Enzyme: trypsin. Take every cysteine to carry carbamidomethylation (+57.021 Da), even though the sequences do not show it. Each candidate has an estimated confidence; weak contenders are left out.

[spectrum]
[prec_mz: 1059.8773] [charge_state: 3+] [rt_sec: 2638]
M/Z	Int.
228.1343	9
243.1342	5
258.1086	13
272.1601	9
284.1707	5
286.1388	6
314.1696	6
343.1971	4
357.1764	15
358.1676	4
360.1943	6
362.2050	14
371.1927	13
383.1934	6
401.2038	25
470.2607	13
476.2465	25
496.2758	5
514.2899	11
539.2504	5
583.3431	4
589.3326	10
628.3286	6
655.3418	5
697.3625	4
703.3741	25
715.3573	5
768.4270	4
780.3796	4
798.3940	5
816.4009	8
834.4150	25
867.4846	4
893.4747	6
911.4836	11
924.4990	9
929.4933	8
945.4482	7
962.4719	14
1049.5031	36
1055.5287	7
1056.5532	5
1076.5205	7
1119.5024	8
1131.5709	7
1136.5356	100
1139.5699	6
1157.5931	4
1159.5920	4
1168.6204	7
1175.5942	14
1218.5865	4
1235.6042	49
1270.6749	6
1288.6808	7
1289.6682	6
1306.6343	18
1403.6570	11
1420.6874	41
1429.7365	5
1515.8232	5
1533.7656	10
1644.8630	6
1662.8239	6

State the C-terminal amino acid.
K, lysine.

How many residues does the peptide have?
The peptide has 29 residues.

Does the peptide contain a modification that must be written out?
Yes, it is modified: oxidation on M10.

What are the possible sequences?
SLAEINSTIM(+15.99)VIVQEINAVSSQMNLNSQK
Match probability: 99%
Alternative assignments: none

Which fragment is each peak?
362.2050: y3 +SQK
476.2465: y4 +N
589.3326: y5 +L
703.3741: y6 +N
834.4150: y7 +M
962.4719: y8 +Q
1049.5031: y9 +S
1136.5356: y10 +S
1235.6042: y11 +V
1306.6343: y12 +A
1420.6874: y13 +N
1533.7656: y14 +I
1662.8239: y15 +E
272.1601: b3 +SLA
401.2038: b4 +E
514.2899: b5 +I
628.3286: b6 +N
715.3573: b7 +S
816.4009: b8 +T
929.4933: b9 +I
1076.5205: b10 +M(+15.99)
1175.5942: b11 +V
1288.6808: b12 +I
1515.8232: b14 +VQ
1644.8630: b15 +E
1119.5024: y10-NH3
1218.5865: y11-NH3
1403.6570: y13-NH3
383.1934: b4-H2O
496.2758: b5-H2O
798.3940: b8-H2O
911.4836: b9-H2O
1157.5931: b11-H2O
1270.6749: b12-H2O
228.1343: int IN
243.1342: int EI
258.1086: int QE
314.1696: int LAE
357.1764: int EIN
360.1943: int IM(+15.99)V
371.1927: int QEI
470.2607: int IVQE
1289.6682: b12 13C